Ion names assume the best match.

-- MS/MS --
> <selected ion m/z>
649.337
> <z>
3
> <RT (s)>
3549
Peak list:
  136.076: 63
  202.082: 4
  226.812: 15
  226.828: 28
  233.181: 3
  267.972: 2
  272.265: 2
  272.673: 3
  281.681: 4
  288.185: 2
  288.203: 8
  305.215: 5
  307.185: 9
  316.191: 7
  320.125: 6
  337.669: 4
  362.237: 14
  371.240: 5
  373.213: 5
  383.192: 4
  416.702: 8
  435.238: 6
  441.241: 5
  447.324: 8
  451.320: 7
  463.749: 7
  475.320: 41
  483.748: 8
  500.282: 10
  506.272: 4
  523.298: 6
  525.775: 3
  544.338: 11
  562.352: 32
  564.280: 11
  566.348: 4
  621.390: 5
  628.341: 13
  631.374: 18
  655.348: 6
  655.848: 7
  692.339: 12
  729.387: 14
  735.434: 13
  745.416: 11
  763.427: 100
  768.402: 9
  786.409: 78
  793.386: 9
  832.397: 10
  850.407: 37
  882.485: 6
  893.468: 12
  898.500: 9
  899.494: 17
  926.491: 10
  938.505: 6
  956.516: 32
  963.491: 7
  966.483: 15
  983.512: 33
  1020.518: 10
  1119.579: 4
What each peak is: 288.203: y2 | 435.238: y3 | 564.280: y4 | 692.339: y5 | 793.386: y6 | 850.407: y7 | 963.491: y8 | 1020.518: y9 | 362.237: b1 | 475.320: b2 | 562.352: b3 | 763.427: b5 | 926.491: b6 | 983.512: b7 | 371.240: y3-CH4SO | 500.282: y4-CH4SO | 628.341: y5-CH4SO | 337.669: y5-H2O++ | 729.387: y6-CH4SO | 786.409: y7-CH4SO | 832.397: y7-H2O | 416.702: y7-H2O++ | 899.494: y8-CH4SO | 956.516: y9-CH4SO | 1119.579: y10-CH4SO | 544.338: b3-H2O | 631.374: b4-H2O | 745.416: b5-H2O | 966.483: b7-NH3 | 447.324: a2 | 735.434: a5 | 898.500: a6 | 202.082: SN internal | 136.076: immonium Y | 305.215: intact tag
Leading candidate: (tmtpro)-GLSSNYGLGTQEM(ox)LR
Probability correct: 99%
Calculated mass: 1944.9900 Da
Bond coverage: 12 of 14
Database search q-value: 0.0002
Observed mass: 1944.989 Da
Order not shown by the fragments: S4-N5, L14-R15

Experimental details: Enzymatic digestion was performed using trypsin. These spectra were measured on Orbitrap Fusion Lumos.